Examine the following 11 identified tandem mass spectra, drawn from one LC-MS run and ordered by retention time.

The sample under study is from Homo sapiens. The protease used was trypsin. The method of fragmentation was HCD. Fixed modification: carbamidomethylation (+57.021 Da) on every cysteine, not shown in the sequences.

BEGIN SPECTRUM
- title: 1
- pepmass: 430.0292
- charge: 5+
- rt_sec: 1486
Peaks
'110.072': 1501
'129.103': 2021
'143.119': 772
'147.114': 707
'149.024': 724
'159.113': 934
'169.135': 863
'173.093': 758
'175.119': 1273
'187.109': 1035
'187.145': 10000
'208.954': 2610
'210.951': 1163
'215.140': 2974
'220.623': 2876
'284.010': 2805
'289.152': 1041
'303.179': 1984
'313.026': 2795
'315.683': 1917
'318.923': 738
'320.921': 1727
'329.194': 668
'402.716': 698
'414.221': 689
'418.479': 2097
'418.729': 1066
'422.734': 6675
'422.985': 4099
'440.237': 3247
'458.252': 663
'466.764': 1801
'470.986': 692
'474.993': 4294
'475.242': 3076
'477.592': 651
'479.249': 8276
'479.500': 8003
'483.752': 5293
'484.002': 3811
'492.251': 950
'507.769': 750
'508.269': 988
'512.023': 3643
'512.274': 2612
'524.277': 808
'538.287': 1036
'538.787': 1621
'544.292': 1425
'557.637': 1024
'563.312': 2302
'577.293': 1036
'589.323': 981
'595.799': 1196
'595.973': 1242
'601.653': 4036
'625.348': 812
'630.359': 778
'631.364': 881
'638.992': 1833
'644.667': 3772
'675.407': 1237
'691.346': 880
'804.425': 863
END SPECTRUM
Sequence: TLEDLRKNEDKLNHHQR (99%)
Error: +2.7 ppm; Backbone bonds with an ion: 11 of 16
Fragment assignments: {"y_1": 175.119, "y_2": 303.179, "y_3": 440.237, "y_3^2+": 220.623, "y_4": 577.293, "y_4^2+": 289.152, "y_5": 691.346, "y_6": 804.425, "y_6^2+": 402.716, "y_7^2+": 466.764, "y_8^2+": 524.277, "y_13^3+": 563.312, "y_14^3+": 601.653, "y_15^3+": 644.667, "b_2": 215.140, "y_7-17^2+": 458.252, "a_2": 187.145, "immonium H": 110.072}

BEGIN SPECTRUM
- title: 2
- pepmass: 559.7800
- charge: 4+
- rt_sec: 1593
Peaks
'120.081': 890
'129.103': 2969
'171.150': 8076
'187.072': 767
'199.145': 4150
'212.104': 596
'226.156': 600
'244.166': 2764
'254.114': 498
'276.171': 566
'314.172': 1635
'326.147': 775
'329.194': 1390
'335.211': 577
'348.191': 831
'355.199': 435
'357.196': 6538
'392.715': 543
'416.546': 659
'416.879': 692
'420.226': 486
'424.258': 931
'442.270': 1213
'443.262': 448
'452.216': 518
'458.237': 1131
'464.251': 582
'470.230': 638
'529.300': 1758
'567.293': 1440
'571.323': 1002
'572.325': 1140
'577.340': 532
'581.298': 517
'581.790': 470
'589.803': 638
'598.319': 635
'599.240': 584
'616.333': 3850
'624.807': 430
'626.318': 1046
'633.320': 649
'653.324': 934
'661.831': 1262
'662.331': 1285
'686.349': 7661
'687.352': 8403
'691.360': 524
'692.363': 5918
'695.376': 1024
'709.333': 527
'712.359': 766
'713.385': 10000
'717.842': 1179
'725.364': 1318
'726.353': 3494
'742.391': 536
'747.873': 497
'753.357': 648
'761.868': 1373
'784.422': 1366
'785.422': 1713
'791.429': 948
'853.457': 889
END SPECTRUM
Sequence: KFSGFSAKPNNSGEAPSSPTPK with an M+1 precursor (90%)
Backbone bonds with an ion: 14 of 21
Fragment assignments: {"y_2": 244.166, "y_4": 442.270, "y_5": 529.300, "y_6": 616.333, "y_7": 713.385, "y_7^2+": 357.196, "y_8": 784.422, "y_8^2+": 392.715, "b_2": 276.171, "b_4": 420.226, "b_5": 567.293, "b_7": 725.364, "b_8": 853.457, "b_11^2+": 589.803, "b_12^2+": 633.320, "b_13^2+": 661.831, "b_14^2+": 726.353, "b_15^2+": 761.868, "y_1-18": 129.103, "y_2-18": 226.156, "y_4-18": 424.258, "y_6-18": 598.319, "y_7-18": 695.376, "y_7-18^2+": 348.191, "b_12-17^2+": 624.807, "b_14-17^2+": 717.842, "b_15-17^2+": 753.357, "a_3": 335.211, "internal-GE": 187.072, "internal-PN": 212.104, "internal-PNN": 326.147, "internal-PNNSGE": 599.240, "immonium F": 120.081, "b_13^2+ isotope": 662.331, "y_8 isotope": 785.422}

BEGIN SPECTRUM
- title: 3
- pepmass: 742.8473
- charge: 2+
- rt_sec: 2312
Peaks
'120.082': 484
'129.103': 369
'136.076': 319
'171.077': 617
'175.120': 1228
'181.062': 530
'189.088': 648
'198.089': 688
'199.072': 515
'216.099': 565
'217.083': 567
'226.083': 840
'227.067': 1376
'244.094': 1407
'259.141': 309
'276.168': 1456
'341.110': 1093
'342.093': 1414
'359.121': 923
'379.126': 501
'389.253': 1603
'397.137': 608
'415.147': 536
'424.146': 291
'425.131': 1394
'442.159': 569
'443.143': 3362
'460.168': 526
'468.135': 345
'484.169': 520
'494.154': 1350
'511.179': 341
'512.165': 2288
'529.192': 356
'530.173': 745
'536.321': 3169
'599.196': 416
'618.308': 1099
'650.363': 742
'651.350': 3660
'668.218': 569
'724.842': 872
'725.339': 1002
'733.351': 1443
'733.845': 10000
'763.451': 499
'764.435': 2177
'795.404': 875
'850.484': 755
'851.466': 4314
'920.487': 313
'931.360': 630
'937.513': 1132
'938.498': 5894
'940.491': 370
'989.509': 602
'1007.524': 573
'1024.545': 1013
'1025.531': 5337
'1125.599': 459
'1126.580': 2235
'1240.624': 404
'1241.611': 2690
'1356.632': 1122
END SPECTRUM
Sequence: QDDTSSSIN(+0.98)FLTR (99%)
Error: +0.7 ppm; Backbone bonds with an ion: 12 of 12
Fragment assignments: {"y_1": 175.120, "y_2": 276.168, "y_3": 389.253, "y_4": 536.321, "y_5": 651.350, "y_6": 764.435, "y_7": 851.466, "y_8": 938.498, "y_9": 1025.531, "y_10": 1126.580, "y_11": 1241.611, "y_12": 1356.632, "b_2": 244.094, "b_3": 359.121, "b_4": 460.168, "y_2-17": 259.141, "y_8-18": 920.487, "y_9-18": 1007.524, "b_2-18": 226.083, "b_2-17": 227.067, "b_3-18": 341.110, "b_3-17": 342.093, "b_4-18": 442.159, "b_4-17": 443.143, "b_5-18": 529.192, "b_5-17": 530.173, "b_9-18": 931.360, "a_2": 216.099, "prec-18^2+": 733.845, "internal-TS-18": 171.077, "internal-TS": 189.088, "internal-DT-18": 199.072, "internal-DT": 217.083, "immonium F": 120.082}

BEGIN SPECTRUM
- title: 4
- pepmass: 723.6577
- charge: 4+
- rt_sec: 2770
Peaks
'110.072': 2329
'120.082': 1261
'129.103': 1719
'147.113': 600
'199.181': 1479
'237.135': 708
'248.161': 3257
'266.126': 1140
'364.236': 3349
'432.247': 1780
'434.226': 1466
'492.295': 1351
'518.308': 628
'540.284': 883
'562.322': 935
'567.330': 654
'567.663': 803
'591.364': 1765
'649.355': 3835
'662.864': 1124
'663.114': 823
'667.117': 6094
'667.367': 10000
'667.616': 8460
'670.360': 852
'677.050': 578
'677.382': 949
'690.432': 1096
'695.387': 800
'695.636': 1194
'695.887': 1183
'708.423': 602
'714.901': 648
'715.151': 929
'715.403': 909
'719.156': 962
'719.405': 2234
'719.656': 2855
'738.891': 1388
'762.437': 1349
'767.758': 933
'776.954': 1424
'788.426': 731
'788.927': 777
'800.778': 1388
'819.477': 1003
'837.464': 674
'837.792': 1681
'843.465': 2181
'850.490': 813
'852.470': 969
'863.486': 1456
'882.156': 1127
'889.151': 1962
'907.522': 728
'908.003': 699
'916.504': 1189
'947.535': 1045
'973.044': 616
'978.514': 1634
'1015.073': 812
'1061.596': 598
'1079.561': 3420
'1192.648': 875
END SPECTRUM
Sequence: LLHQVVEQLQKVHFITDTLSKGETK (99%)
Error: +3.5 ppm; Backbone bonds with an ion: 23 of 24
Fragment assignments: {"y_1": 147.113, "y_2": 248.161, "y_4": 434.226, "y_5": 562.322, "y_6": 649.355, "y_7": 762.437, "y_8": 863.486, "y_8^2+": 432.247, "y_9": 978.514, "y_10": 1079.561, "y_10^2+": 540.284, "y_11": 1192.648, "y_12^2+": 670.360, "y_13^2+": 738.891, "y_14^2+": 788.426, "y_15^2+": 852.470, "y_16^2+": 916.504, "y_17^2+": 973.044, "y_20^3+": 767.758, "y_21^3+": 800.778, "y_22^3+": 843.465, "y_23^3+": 889.151, "y_23^4+": 667.117, "y_24^4+": 695.387, "b_3": 364.236, "b_4": 492.295, "b_5": 591.364, "b_6": 690.432, "b_7": 819.477, "b_8": 947.535, "b_12^2+": 708.423, "b_13^2+": 776.954, "b_13^3+": 518.308, "b_14^2+": 850.490, "b_14^3+": 567.330, "b_17^2+": 1015.073, "b_17^3+": 677.050, "b_23^3+": 882.156, "y_1-18": 129.103, "a_2": 199.181, "prec-18^4+": 719.156, "prec-17^4+": 719.405, "internal-VH": 237.135, "internal-HQ": 266.126, "immonium H": 110.072, "immonium F": 120.082, "b_14^3+ isotope": 567.663, "y_23^4+ isotope": 667.367, "y_23^4+ 2nd isotope": 667.616, "b_17^3+ isotope": 677.382, "y_24^4+ isotope": 695.636, "y_24^4+ 2nd isotope": 695.887, "prec-17^4+ isotope": 719.656, "y_14^2+ isotope": 788.927}

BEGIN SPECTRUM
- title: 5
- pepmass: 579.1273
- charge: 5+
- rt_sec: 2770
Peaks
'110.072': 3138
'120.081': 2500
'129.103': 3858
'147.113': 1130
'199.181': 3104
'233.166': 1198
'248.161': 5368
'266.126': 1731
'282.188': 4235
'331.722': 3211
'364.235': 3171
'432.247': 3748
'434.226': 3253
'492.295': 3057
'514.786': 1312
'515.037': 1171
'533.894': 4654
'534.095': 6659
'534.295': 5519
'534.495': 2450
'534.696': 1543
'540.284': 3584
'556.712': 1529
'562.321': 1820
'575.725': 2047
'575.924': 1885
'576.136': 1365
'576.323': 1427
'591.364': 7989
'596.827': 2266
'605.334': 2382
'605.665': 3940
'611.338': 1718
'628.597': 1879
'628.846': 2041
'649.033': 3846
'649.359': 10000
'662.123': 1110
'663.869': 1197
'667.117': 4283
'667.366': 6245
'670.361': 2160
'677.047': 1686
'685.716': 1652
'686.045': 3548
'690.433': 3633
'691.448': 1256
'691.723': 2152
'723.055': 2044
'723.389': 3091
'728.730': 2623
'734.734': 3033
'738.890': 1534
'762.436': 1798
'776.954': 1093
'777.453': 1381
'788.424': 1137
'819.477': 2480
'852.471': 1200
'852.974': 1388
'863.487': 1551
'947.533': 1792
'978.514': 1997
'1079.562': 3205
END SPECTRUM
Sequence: LLHQVVEQLQKVHFITDTLSKGETK (99%)
Error: +2.9 ppm; Backbone bonds with an ion: 22 of 24
Fragment assignments: {"y_1": 147.113, "y_2": 248.161, "y_4": 434.226, "y_5": 562.321, "y_6": 649.359, "y_7": 762.436, "y_8": 863.487, "y_8^2+": 432.247, "y_9": 978.514, "y_10": 1079.562, "y_10^2+": 540.284, "y_11^2+": 596.827, "y_12^2+": 670.361, "y_13^2+": 738.890, "y_14^2+": 788.424, "y_15^2+": 852.471, "y_16^3+": 611.338, "y_17^3+": 649.033, "y_18^3+": 691.723, "y_19^3+": 734.734, "y_23^5+": 533.894, "b_3": 364.235, "b_4": 492.295, "b_5": 591.364, "b_6": 690.433, "b_7": 819.477, "b_8": 947.533, "b_13^2+": 776.954, "b_17^3+": 677.047, "y_1-18": 129.103, "a_2": 199.181, "prec-17^5+": 575.725, "internal-HQ": 266.126, "immonium H": 110.072, "immonium F": 120.081, "y_23^5+ isotope": 534.095, "y_23^5+ 2nd isotope": 534.295, "y_23^5+ 3rd isotope": 534.495, "prec-17^5+ isotope": 575.924, "b_13^2+ isotope": 777.453, "y_15^2+ isotope": 852.974}

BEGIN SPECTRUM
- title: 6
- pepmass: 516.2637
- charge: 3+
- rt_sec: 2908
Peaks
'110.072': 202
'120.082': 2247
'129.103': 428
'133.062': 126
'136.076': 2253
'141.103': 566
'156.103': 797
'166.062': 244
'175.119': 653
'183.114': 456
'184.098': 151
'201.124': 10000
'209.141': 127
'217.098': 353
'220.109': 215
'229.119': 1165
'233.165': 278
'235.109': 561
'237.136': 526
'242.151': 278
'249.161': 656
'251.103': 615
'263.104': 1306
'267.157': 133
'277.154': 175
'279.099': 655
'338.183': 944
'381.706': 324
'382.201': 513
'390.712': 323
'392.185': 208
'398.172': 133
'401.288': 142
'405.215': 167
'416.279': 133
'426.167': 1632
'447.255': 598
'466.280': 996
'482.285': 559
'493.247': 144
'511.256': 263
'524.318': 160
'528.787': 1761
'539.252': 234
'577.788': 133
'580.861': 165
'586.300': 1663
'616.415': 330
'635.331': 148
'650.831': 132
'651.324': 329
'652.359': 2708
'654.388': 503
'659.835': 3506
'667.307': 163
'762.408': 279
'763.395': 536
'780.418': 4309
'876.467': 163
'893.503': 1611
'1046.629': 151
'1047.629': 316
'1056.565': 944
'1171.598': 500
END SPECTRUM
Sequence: DIFDYIQWKYR (99%)
Error: +4.9 ppm; Backbone bonds with an ion: 9 of 10
Fragment assignments: {"y_1": 175.119, "y_2": 338.183, "y_3": 466.280, "y_4": 652.359, "y_5": 780.418, "y_5^2+": 390.712, "y_6": 893.503, "y_6^2+": 447.255, "y_7": 1056.565, "y_7^2+": 528.787, "y_8": 1171.598, "y_8^2+": 586.300, "y_9^2+": 659.835, "b_2": 229.119, "y_4-17": 635.331, "y_5-17": 763.395, "y_5-17^2+": 382.201, "y_8-17^2+": 577.788, "y_9-18^2+": 650.831, "y_9-17^2+": 651.324, "a_2": 201.124, "internal-FD-28": 235.109, "internal-IQ": 242.151, "internal-YI-28": 249.161, "internal-DY-28": 251.103, "internal-FD": 263.104, "internal-YI": 277.154, "internal-DY": 279.099, "internal-DYI": 392.185, "internal-YIQ": 405.215, "internal-FDY": 426.167, "internal-IFDY": 539.252, "immonium F": 120.082, "immonium Y": 136.076}

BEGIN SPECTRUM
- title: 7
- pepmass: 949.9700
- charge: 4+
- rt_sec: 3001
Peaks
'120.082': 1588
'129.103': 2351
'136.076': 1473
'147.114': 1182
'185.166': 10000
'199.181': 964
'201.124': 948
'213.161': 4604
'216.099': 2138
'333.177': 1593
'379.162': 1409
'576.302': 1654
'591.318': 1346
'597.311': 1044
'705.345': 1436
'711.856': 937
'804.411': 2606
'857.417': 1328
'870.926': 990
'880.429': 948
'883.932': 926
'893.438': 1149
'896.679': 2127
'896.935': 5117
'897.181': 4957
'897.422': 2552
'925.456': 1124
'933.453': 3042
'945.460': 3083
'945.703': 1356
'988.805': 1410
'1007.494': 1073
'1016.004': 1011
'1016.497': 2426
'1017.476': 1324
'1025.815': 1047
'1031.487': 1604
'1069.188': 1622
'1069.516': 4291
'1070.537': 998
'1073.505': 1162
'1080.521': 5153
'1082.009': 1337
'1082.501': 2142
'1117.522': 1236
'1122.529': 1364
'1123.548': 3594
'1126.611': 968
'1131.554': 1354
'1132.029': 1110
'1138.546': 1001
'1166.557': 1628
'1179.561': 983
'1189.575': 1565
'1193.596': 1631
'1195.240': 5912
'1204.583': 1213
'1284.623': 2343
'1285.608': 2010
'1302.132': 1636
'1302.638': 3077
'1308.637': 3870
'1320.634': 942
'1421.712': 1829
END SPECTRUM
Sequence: VISQYLQSTHAPTHSDYTMTLLDLFEVEKDGEK with an M+1 precursor (85%)
Backbone bonds with an ion: 19 of 32
Fragment assignments: {"y_1": 147.114, "y_3": 333.177, "y_5": 576.302, "y_6": 705.345, "y_7": 804.411, "y_8": 933.453, "y_9": 1080.521, "y_10": 1193.596, "y_10^2+": 597.311, "y_11": 1308.637, "y_12": 1421.712, "y_17^2+": 1016.004, "y_18^2+": 1073.505, "y_22^2+": 1284.623, "y_23^3+": 880.429, "y_26^3+": 988.805, "y_27^3+": 1031.487, "y_28^3+": 1069.188, "y_29^3+": 1123.548, "y_31^3+": 1195.240, "y_31^4+": 896.679, "b_2": 213.161, "b_5": 591.318, "b_23^2+": 1302.132, "y_1-18": 129.103, "y_16-18^2+": 925.456, "y_17-17^2+": 1007.494, "b_20-18^2+": 1122.529, "b_21-17^2+": 1179.561, "a_2": 185.166, "prec-17^4+": 945.460, "internal-IS": 201.124, "internal-SQ": 216.099, "internal-SQY": 379.162, "immonium F": 120.082, "immonium Y": 136.076, "y_31^4+ isotope": 896.935, "y_31^4+ 2nd isotope": 897.181, "prec-17^4+ isotope": 945.703, "y_17^2+ isotope": 1016.497, "y_28^3+ isotope": 1069.516, "b_23^2+ isotope": 1302.638}

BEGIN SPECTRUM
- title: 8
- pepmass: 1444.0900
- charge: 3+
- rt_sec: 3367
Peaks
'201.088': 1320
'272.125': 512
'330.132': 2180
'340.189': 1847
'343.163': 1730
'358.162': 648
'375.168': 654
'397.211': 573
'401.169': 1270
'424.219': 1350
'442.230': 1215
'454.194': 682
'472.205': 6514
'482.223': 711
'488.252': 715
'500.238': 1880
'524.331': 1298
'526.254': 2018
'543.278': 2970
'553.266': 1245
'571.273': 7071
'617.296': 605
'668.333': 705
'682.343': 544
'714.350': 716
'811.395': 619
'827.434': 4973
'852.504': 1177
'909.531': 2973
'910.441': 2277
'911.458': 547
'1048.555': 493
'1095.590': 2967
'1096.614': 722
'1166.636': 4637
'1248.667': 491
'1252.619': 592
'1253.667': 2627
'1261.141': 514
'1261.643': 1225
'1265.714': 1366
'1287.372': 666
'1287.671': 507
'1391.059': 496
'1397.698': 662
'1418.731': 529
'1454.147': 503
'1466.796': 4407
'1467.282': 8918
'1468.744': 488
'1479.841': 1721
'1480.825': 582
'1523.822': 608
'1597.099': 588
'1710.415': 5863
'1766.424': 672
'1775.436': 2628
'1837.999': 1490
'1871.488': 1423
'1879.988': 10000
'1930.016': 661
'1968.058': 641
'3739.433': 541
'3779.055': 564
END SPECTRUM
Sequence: AAAEEVPIEPYNIPLSQAEVIQEGSDVTLVAWGTQVHVIR with an M+1 precursor (85%)
Backbone bonds with an ion: 14 of 39
Fragment assignments: {"y_4": 524.331, "y_7": 852.504, "y_8": 909.531, "y_9": 1095.590, "y_10": 1166.636, "y_11": 1265.714, "y_13": 1479.841, "y_17": 1837.999, "y_27^2+": 1466.796, "y_31^2+": 1710.415, "y_34^2+": 1879.988, "b_4": 343.163, "b_5": 472.205, "b_6": 571.273, "b_7": 668.333, "b_9": 910.441, "b_13": 1397.698, "y_11-17": 1248.667, "y_32-17^2+": 1766.424, "y_34-17^2+": 1871.488, "b_5-18": 454.194, "b_6-18": 553.266, "a_6": 543.278, "internal-AE": 201.088, "internal-AAE": 272.125, "internal-AEE": 330.132, "internal-PIE": 340.189, "internal-EEV": 358.162, "internal-PYN": 375.168, "internal-AAEE": 401.169, "internal-PYNI": 488.252, "internal-PIEPYN": 714.350}

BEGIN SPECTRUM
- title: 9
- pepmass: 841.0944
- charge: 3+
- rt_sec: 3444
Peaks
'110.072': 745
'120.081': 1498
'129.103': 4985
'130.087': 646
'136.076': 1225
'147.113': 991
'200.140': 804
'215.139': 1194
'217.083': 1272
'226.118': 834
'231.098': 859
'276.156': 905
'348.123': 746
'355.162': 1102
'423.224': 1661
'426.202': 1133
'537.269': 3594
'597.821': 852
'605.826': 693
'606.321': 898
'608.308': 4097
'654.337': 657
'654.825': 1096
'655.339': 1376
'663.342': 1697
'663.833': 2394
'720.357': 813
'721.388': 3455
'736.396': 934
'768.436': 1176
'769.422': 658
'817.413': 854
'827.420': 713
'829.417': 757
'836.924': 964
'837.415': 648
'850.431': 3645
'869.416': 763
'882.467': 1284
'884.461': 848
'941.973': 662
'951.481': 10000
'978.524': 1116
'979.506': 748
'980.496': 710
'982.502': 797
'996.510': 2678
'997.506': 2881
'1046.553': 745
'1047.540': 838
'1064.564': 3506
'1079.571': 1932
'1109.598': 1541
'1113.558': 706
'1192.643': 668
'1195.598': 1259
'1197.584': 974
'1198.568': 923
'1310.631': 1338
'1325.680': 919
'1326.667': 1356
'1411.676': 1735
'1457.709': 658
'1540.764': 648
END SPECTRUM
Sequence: KAPQETLNGGITDMLTELANFEK with an M+1 precursor (90%)
Backbone bonds with an ion: 17 of 22
Fragment assignments: {"y_1": 147.113, "y_2": 276.156, "y_3": 423.224, "y_4": 537.269, "y_5": 608.308, "y_6": 721.388, "y_7": 850.431, "y_8": 951.481, "y_9": 1064.564, "y_10": 1195.598, "y_11": 1310.631, "y_12": 1411.676, "b_2": 200.140, "b_6": 655.339, "b_7": 768.436, "b_8": 882.467, "b_10": 996.510, "b_11": 1109.598, "b_12^2+": 605.826, "b_13": 1325.680, "b_13^2+": 663.342, "y_1-18": 129.103, "y_1-17": 130.087, "y_9-18": 1046.553, "y_9-17": 1047.540, "b_12-18": 1192.643, "b_13-18^2+": 654.337, "b_13-17^2+": 654.825, "b_14-17^2+": 720.357, "b_16-17^2+": 827.420, "internal-TL": 215.139, "internal-TD": 217.083, "internal-PQ": 226.118, "internal-ET": 231.098, "internal-TDM": 348.123, "internal-PQE": 355.162, "internal-APQE": 426.202, "immonium F": 120.081, "b_10 isotope": 997.506}

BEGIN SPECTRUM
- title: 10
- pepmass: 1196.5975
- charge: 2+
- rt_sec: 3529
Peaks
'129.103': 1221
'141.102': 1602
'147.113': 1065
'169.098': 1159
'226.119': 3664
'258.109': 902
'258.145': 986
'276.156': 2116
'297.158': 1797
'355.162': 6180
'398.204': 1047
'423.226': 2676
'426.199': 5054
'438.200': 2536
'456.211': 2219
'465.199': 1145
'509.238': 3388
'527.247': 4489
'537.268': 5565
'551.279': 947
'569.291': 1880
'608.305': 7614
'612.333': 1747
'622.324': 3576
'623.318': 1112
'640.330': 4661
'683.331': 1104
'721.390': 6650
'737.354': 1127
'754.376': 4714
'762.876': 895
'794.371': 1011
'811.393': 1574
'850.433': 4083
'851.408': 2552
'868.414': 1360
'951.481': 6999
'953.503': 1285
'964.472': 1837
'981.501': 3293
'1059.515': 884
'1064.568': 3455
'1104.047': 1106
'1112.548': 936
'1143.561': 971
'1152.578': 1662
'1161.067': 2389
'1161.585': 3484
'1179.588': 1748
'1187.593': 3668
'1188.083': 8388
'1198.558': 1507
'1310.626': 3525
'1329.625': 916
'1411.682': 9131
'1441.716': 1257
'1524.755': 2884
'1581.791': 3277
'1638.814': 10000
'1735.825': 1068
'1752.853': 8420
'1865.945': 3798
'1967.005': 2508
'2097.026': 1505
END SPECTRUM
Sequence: APQETLNGGITDMLTELANFEK (98%)
Error: +7.4 ppm; Backbone bonds with an ion: 20 of 21
Fragment assignments: {"y_1": 147.113, "y_2": 276.156, "y_3": 423.226, "y_4": 537.268, "y_5": 608.305, "y_6": 721.390, "y_7": 850.433, "y_8": 951.481, "y_9": 1064.568, "y_11": 1310.626, "y_12": 1411.682, "y_13": 1524.755, "y_13^2+": 762.876, "y_14": 1581.791, "y_15": 1638.814, "y_16": 1752.853, "y_17": 1865.945, "y_18": 1967.005, "y_20^2+": 1112.548, "y_21^2+": 1161.067, "b_2": 169.098, "b_3": 297.158, "b_4": 426.199, "b_5": 527.247, "b_6": 640.330, "b_7": 754.376, "b_8": 811.393, "b_9": 868.414, "b_10": 981.501, "b_14": 1441.716, "y_1-18": 129.103, "y_2-18": 258.145, "y_16-17": 1735.825, "y_20-17^2+": 1104.047, "b_5-18": 509.238, "b_6-18": 622.324, "b_7-17": 737.354, "b_8-17": 794.371, "b_10-17": 964.472, "a_2": 141.102, "a_4": 398.204, "a_6": 612.333, "a_10": 953.503, "prec-18^2+": 1187.593, "prec-17^2+": 1188.083, "internal-PQ": 226.119, "internal-QE": 258.109, "internal-PQE": 355.162, "internal-PQET": 456.211, "internal-PQETL": 569.291}

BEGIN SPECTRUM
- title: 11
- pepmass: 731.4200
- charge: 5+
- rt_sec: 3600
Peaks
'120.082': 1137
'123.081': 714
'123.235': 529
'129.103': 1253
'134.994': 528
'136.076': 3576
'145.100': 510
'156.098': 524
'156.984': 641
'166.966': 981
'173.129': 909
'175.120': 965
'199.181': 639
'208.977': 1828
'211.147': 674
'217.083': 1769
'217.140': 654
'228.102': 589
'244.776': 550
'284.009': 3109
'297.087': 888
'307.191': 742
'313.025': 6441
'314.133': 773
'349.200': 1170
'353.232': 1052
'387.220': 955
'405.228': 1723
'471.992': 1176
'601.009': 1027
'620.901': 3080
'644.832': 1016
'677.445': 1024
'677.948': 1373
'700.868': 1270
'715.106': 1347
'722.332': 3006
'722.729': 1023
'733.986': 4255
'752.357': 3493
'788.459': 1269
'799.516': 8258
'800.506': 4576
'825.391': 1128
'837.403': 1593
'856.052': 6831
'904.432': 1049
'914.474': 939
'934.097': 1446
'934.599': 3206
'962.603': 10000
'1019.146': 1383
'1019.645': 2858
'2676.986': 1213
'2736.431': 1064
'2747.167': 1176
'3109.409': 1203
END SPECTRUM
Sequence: TDPSETKPWAVYAGLLGGVIMILIMVVILQLRR (90%)
Error: +0.7 ppm; Backbone bonds with an ion: 12 of 32
Fragment assignments: {"y_1": 175.120, "y_10^2+": 620.901, "y_11^2+": 677.445, "y_12^2+": 733.986, "y_13^2+": 799.516, "y_14^2+": 856.052, "y_16^2+": 934.097, "y_17^2+": 962.603, "y_18^2+": 1019.146, "b_2": 217.083, "b_3": 314.133, "b_14^2+": 752.357, "immonium Y": 136.076, "y_11^2+ isotope": 677.948, "y_16^2+ isotope": 934.599, "y_18^2+ isotope": 1019.645}